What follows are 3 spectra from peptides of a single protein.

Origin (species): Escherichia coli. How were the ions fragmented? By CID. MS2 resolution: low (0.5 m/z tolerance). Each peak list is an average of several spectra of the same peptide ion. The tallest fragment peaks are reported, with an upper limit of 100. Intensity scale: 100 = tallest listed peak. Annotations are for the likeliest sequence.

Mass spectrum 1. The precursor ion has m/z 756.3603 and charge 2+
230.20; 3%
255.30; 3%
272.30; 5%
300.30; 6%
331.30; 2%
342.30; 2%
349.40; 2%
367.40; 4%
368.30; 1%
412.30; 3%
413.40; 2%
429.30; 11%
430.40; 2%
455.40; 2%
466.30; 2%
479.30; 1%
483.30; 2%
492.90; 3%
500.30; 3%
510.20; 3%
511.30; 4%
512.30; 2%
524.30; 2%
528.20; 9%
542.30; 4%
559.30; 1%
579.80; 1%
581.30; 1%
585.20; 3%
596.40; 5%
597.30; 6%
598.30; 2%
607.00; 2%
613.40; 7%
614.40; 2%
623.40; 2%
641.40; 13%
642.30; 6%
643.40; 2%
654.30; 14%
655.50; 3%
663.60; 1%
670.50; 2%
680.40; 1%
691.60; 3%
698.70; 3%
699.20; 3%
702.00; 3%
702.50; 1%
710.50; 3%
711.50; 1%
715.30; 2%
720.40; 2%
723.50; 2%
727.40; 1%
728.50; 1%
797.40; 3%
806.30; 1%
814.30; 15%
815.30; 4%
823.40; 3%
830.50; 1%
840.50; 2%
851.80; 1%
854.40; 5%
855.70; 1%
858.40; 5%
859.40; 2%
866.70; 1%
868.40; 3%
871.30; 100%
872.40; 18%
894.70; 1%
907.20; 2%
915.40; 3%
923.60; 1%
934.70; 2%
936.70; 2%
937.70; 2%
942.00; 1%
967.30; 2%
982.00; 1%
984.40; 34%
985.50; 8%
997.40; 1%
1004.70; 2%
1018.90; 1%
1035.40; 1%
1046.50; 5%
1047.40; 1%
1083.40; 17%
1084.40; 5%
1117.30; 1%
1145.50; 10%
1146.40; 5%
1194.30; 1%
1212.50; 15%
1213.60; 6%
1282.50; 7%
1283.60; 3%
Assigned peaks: 871.30 y(8)+, 984.40 y(9)+, 872.40 y(8)+ isotope, 1083.40 y(10)+, 1212.50 y(11)+, 814.30 y(7)+, 654.30 y(6)+, 641.40 b(5)+, 429.30 b(3)+, 1145.50 b(10)+, 528.20 b(4)+, 985.50 y(9)+ isotope, 613.40 a(5)+, 1282.50 b(11)+, 1213.60 y(11)+ isotope, 597.30 y(5)+, 642.30 b(5)+ isotope, 300.30 b(2)+, 1046.50 b(9)+, 1146.40 b(10)+ isotope, 1084.40 y(10)+ isotope, 858.40 b(7)+, 815.30 y(7)+ isotope, 542.30 y(10)++, 500.30 a(4)+, 1283.60 b(11)+ isotope, 915.40 b(8)+, 230.20 y(2)+, 510.20 b(4)-H2O+, 623.40 b(5)-H2O+, 466.30 y(4)+, 859.40 b(7)+ isotope, 430.40 b(3)+ isotope, 598.30 y(5)+ isotope, 1047.40 b(9)+ isotope
Sequences that fit:
  WLEVLGC(+57.02)GMVHPN | 0.99

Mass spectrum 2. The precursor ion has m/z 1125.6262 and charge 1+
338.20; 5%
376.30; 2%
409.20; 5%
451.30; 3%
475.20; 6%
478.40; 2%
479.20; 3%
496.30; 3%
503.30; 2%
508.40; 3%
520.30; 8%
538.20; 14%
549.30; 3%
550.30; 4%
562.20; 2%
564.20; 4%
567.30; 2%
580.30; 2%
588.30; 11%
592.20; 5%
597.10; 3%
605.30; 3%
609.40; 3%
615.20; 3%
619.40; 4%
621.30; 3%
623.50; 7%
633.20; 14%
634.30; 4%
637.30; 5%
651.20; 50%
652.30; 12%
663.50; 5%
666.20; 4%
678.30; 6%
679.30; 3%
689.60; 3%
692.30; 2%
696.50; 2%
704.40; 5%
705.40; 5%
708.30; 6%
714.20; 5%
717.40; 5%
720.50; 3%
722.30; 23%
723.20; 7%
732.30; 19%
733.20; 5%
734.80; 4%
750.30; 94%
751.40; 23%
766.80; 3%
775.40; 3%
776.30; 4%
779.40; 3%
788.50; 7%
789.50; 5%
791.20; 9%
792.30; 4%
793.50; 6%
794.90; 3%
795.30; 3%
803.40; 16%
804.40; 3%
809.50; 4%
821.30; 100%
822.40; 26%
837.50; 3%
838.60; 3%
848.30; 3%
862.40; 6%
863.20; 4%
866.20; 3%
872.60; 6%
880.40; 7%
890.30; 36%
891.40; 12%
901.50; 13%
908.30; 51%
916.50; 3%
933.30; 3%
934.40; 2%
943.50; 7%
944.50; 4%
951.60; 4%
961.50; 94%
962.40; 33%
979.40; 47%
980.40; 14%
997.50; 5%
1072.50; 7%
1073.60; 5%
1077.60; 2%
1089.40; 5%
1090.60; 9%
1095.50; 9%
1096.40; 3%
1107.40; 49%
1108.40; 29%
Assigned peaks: 821.30 b(8)+, 961.50 b(10)-H2O+, 750.30 b(7)+, 908.30 b(9)+, 651.20 b(6)+, 1107.40 precursor-H2O+, 979.40 b(10)+, 890.30 b(9)-H2O+, 962.40 b(10)-H2O+ isotope, 822.40 b(8)+ isotope, 751.40 b(7)+ isotope, 722.30 a(7)+, 732.30 b(7)-H2O+, 803.40 b(8)-H2O+, 538.20 b(5)+, 633.20 b(6)-H2O+, 980.40 b(10)+ isotope, 901.50 y(9)+, 891.40 b(9)-H2O+ isotope, 652.30 b(6)+ isotope, 588.30 y(6)+, 733.20 b(7)-H2O+ isotope, 634.30 b(6)-H2O+ isotope, 804.40 b(8)-H2O+ isotope
Sequences that fit:
  SHLAELVASAK | 0.99

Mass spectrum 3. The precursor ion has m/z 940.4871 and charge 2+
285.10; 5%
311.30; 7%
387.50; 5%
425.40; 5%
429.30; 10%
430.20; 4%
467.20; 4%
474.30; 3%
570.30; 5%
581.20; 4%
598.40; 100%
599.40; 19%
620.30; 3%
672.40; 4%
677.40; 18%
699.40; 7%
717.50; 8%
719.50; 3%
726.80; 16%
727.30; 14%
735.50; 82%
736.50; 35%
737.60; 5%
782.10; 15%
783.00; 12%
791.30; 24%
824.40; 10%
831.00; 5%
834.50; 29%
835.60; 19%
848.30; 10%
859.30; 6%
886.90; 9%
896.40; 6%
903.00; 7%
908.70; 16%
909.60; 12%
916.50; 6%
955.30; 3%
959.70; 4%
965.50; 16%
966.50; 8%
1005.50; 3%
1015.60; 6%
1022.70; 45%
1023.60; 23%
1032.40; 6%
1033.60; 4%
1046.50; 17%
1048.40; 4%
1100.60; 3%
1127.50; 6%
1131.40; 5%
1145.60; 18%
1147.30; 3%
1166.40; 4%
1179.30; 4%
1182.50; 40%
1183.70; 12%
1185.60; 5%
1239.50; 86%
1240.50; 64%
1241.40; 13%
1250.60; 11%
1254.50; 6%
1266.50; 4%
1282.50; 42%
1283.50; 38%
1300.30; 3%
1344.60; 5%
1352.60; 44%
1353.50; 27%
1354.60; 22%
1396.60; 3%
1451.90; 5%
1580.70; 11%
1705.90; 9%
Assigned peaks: 598.40 y(5)+, 1239.50 y(11)+, 735.50 y(6)+, 1240.50 y(11)+ isotope, 1022.70 y(9)+, 1352.60 y(12)+, 1282.50 b(11)+, 1182.50 y(10)+, 1283.50 b(11)+ isotope, 736.50 y(6)+ isotope, 834.50 y(7)+, 1353.50 y(12)+ isotope, 791.30 y(14)++, 1023.60 y(9)+ isotope, 835.60 y(7)+ isotope, 599.40 y(5)+ isotope, 1145.60 b(10)+, 1046.50 b(9)+, 726.80 y(13)++, 965.50 y(8)+, 782.10 y(14)-H2O++, 1183.70 y(10)+ isotope, 1580.70 y(14)+, 429.30 b(3)+, 1705.90 b(15)+, 717.50 y(6)-H2O+, 966.50 y(8)+ isotope, 1127.50 b(10)-H2O+, 387.50 y(3)+, 1451.90 y(13)+, 581.20 y(5)-NH3+, 620.30 y(11)++, 1005.50 y(9)-NH3+
Sequences that fit:
  WLEVLGC(+57.02)GMVHPNVLR | 0.99

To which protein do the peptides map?
Phenylalanine--tRNA ligase alpha subunit (pheS, P08312).

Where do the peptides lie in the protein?
SHLAELVASAK (2-12), WLEVLGCGMVHPN (266-278), WLEVLGCGMVHPNVLR (266-281).

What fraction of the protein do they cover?
27 of its 327 residues (8%).